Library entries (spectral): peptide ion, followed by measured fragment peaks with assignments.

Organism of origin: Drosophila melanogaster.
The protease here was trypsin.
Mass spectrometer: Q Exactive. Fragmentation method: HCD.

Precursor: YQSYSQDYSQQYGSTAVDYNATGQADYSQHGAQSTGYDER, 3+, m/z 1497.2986
101.071 | 75 "imm(Q)" / 136.076 | 1000 "imm(Y)" / 175.119 | 225 "y(1)" / 181.097 | 394 / 198.087 | 59 "internal QS-H2O" / 216.098 | 129 "internal QS" / 223.107 | 105 "internal SY-CO" / 251.102 | 153 "internal SY" / 275.102 | 172 "b(2)-NH3" / 292.129 | 623 "b(2)" /
304.161 | 929 "y(2)" / 331.125 | 156 "internal SQD" / 344.123 | 67 / 361.150 | 332 "b(3)-H2O" / 362.146 | 55 "y(6)-NH3^2+" / 379.161 | 312 "b(3)" / 419.190 | 97 "y(3)" / 448.183 | 68 / 466.194 | 60 "internal QSYS" / 476.178 | 58 /
494.187 | 100 "internal YSQD" / 496.219 | 53 / 524.213 | 106 "b(4)-H2O" / 563.205 | 60 / 581.219 | 102 / 582.247 | 55 "y(4)" / 610.768 | 98 "y(11)^2+" / 622.243 | 48 "y(5)-NH3" / 629.258 | 70 "b(5)" / 639.273 | 195 "y(5)" /
692.253 | 47 / 718.315 | 95 "y(13)^2+" / 740.318 | 155 "y(6)" / 799.845 | 147 "y(14)^2+" / 827.352 | 266 "y(7)" / 837.313 | 58 / 854.334 | 54 "b(7)-H2O" / 857.356 | 87 "y(15)^2+" / 872.339 | 95 "b(7)" / 892.875 | 142 "y(16)^2+" /
955.409 | 151 "y(8)" / 985.416 | 193 "y(18)^2+" / 1026.447 | 107 "y(9)" / 1035.941 | 198 "y(19)^2+" / 1071.458 | 150 "y(20)^2+" / 1083.468 | 422 "y(10)" / 1128.480 | 139 "y(21)^2+" / 1201.510 | 61 / 1210.014 | 168 "y(22)^2+" / 1220.527 | 260 "y(11)" /
1267.536 | 163 "y(23)^2+" / 1317.064 | 89 "y(24)^2+" / 1348.584 | 57 "y(12)" / 1352.582 | 52 "y(25)^2+" / 1435.617 | 111 "y(13)" / 1466.603 | 55 "y(28)-NH3^2+" / 1475.127 | 86 "y(28)^2+" / 1475.611 | 171 / 1556.643 | 65 / 1598.678 | 118 "y(14)" /
1612.163 | 54 "y(30)-NH3^2+" / 1676.680 | 56 / 1713.707 | 47 "y(15)" / 1810.240 | 72
Certainty: 99%

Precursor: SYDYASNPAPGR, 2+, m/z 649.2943
101.071 | 44 / 110.072 | 138 / 111.055 | 28 / 120.081 | 63 / 126.055 | 108 / 129.102 | 120 / 130.086 | 42 / 136.076 | 472 "imm(Y)" / 138.055 | 171 / 143.081 | 66 /
144.065 | 38 / 147.112 | 67 / 155.081 | 33 "internal PG" / 158.092 | 29 "y(1)-NH3" / 168.065 | 57 / 169.097 | 32 "internal PA" / 172.108 | 31 / 175.119 | 151 "y(1)" / 178.087 | 75 / 186.076 | 33 /
201.123 | 69 / 202.082 | 29 "internal SN" / 204.086 | 151 / 207.112 | 42 "internal YA-CO" / 223.107 | 1000 "a(2)" / 229.117 | 74 / 232.140 | 38 "y(2)" / 235.107 | 47 "internal YA" / 240.098 | 38 / 251.102 | 389 "b(2)" /
253.118 | 29 / 261.157 | 34 / 269.161 | 39 / 273.119 | 27 "internal ASN" / 279.097 | 217 "internal YD" / 294.145 | 39 / 312.166 | 182 "y(3)-NH3" / 329.193 | 387 "y(3)" / 350.134 | 70 "internal DYA" / 366.129 | 463 "b(3)" /
392.147 | 34 / 393.148 | 48 / 398.213 | 33 / 400.229 | 63 "y(4)" / 418.123 | 35 / 419.155 | 41 / 419.223 | 30 / 437.165 | 38 "internal DYAS" / 464.225 | 28 / 480.257 | 38 "y(5)-NH3" /
492.216 | 32 / 497.283 | 748 "y(5)" / 541.269 | 33 / 566.292 | 33 / 611.326 | 192 "y(6)" / 667.336 | 32 / 698.358 | 540 "y(7)" / 769.395 | 416 "y(8)" / 882.444 | 47 / 926.421 | 28 /
927.451 | 51 / 932.459 | 220 "y(9)" / 1030.458 | 31 "y(10)-NH3" / 1047.485 | 348 "y(10)"
Certainty: 99%

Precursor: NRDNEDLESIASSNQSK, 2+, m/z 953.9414
101.071 | 137 "imm(Q)" / 109.029 | 186 / 111.045 | 130 / 120.115 | 140 / 120.164 | 141 / 126.055 | 545 / 127.039 | 221 / 128.071 | 239 / 129.102 | 387 "y(1)-H2O" / 130.086 | 134 "y(1)-NH3" /
138.055 | 1000 / 143.081 | 601 / 144.065 | 130 / 145.050 | 189 / 147.113 | 265 "y(1)" / 161.092 | 132 / 168.065 | 664 / 173.129 | 162 / 175.119 | 935 / 186.076 | 230 /
204.087 | 648 / 234.145 | 449 "y(2)" / 253.118 | 346 / 254.126 | 147 "b(2)-NH3" / 333.192 | 149 / 345.177 | 278 "y(3)-NH3" / 366.143 | 172 / 386.179 | 191 "b(3)" / 437.148 | 165 / 437.214 | 462 /
454.168 | 627 / 459.219 | 161 "y(4)-NH3" / 476.248 | 181 "y(4)" / 480.446 | 285 / 480.647 | 179 / 501.287 | 406 / 551.223 | 485 / 563.278 | 139 "y(5)" / 622.256 | 308 / 629.268 | 180 "b(5)" /
650.308 | 274 "y(6)" / 694.756 | 146 / 721.346 | 664 "y(7)" / 731.389 | 130 / 744.287 | 722 "b(6)" / 857.371 | 172 "b(7)" / 921.460 | 320 "y(9)" / 936.411 | 272 / 937.419 | 352 / 944.930 | 287 "p-H2O^2+" /
945.427 | 658 "p-NH3^2+" / 986.414 | 560 "b(8)" / 1055.449 | 147 "b(9)-H2O" / 1073.441 | 349 "b(9)" / 1158.535 | 247 "a(10)" / 1163.585 | 178 "y(11)" / 1164.578 | 178 "y(11) M+1" / 1186.540 | 404 "b(10)" / 1189.963 | 136 / 1229.573 | 148 "a(11)" /
1257.568 | 334 "b(11)" / 1344.568 | 186 / 1546.679 | 145 / 1902.189 | 130
Certainty: 99%